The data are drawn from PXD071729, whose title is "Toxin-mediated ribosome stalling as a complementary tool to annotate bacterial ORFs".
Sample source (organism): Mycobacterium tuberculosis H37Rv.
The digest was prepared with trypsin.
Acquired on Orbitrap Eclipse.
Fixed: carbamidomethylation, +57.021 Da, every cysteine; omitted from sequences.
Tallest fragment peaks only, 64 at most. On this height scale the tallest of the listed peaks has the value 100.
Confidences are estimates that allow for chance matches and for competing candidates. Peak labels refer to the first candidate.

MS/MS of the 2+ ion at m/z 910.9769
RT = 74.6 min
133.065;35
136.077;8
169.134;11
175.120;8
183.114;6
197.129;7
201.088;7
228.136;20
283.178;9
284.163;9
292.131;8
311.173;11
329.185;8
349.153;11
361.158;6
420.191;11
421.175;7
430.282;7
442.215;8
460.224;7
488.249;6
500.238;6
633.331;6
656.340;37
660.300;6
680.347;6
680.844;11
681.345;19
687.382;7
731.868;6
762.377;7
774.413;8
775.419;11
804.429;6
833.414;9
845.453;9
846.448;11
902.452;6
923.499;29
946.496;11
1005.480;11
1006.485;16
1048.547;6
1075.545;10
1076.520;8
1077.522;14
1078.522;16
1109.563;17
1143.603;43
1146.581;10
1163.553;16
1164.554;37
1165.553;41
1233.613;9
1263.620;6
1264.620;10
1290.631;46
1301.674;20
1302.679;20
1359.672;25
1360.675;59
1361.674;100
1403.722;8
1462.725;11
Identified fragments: 175.120 y1; 656.340 y6; 923.499 y9; 1109.563 y11; 1048.547 b11-H2O; 902.452 precursor-NH3 2+
Best match: IVDAAELGEPAVPPESAR, 60%
Probable second peptide in the scan: AGVMTPVSACASGAEAIAR [z=2] - 228.136 b3; 460.224 b5; 687.382 y7; 774.413 y8; 845.453 y9; 1005.480 y10; 1076.520 y11; 1163.553 y12; 1359.672 y14